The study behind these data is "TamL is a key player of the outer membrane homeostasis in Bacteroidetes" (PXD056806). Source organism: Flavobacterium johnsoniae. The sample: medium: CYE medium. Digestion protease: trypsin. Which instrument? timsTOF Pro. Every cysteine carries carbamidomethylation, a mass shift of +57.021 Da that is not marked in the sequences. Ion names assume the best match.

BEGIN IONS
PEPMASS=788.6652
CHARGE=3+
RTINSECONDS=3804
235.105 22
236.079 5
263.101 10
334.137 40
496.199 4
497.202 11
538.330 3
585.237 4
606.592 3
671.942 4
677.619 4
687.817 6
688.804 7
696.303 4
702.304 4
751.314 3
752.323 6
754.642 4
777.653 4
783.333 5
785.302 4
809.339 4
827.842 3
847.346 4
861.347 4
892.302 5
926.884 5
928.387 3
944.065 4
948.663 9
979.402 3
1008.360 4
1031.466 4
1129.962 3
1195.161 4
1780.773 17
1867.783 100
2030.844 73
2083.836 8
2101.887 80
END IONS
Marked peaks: y10++ at 687.82, y11++ +E at 752.32, y12++ +N at 809.34, y13 +Y at 1780.77, y14 +S at 1867.78, y15 +Y at 2030.84, y15+++ at 677.62, y16 +A at 2101.89, b2 +DF at 263.10, b3 +A at 334.14, b4 +Y at 497.20, b7 +SYN at 861.35, y16-H2O at 2083.84, a2 at 235.11
Candidate: DFAYSYNEPMHNDYFWHK, strong, 90%
Elemental formula: C111H138N26O31S | Error: -0.2 ppm | Matched intensity: 78% | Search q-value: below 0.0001 | Neutral mass: 2362.974 Da | Order not shown by the fragments: D1-F2, P9-K18